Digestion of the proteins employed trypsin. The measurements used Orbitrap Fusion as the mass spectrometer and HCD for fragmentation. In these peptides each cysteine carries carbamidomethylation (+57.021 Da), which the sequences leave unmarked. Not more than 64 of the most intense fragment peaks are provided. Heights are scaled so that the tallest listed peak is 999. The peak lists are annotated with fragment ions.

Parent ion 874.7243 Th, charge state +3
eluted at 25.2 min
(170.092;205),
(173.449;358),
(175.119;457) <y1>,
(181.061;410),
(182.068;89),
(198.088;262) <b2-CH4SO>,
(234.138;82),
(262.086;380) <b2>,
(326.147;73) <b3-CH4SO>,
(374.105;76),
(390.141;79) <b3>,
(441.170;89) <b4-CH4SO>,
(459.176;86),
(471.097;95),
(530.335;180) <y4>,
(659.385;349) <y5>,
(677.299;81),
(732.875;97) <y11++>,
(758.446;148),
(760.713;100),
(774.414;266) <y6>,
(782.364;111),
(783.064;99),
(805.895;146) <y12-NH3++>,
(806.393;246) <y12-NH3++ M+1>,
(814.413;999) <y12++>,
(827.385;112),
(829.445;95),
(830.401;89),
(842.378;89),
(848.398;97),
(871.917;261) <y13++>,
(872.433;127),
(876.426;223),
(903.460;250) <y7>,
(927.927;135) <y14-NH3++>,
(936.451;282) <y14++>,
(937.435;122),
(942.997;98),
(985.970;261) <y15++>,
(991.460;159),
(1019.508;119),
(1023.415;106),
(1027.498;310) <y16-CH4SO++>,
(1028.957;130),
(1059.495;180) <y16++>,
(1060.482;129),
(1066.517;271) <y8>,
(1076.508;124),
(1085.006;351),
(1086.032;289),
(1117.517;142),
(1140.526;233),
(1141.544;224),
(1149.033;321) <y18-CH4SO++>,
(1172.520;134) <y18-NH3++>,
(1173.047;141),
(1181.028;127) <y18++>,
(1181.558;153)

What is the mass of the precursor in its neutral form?
In daltons, 2621.151, from (m/z − 1.00728) × 3.

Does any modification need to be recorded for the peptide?
Yes, it has oxidation on M2 and oxidation on M5.

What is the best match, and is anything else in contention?
NM[Oxidation]QDM[Oxidation]VEDYRNKYEDEINKR
P(correct): 99%
Other contenders: none

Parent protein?
Keratin, type II cytoskeletal 1 (KRT1, P04264, Homo sapiens), residues 258 to 277.

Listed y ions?
y1, y4, y5, y6, y7, y8, y11, y12, y13, y14, y15, y16 and y18.

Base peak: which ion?
The signal at m/z 814.413 is annotated y12++: the last 12 residues (YRNKYEDEINKR), charge 2+.

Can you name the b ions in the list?
b2 and b3.